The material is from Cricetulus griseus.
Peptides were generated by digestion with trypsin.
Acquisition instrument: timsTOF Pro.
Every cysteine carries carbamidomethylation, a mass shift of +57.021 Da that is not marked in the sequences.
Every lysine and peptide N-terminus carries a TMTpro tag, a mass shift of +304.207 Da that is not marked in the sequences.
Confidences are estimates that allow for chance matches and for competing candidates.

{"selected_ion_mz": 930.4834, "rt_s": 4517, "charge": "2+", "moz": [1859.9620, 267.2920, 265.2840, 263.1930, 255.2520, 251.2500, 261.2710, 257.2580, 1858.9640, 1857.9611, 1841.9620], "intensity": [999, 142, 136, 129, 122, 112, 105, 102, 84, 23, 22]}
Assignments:
1859.96	parent
Possible peptides:
#1 QSDVGLECDTK (uncertain)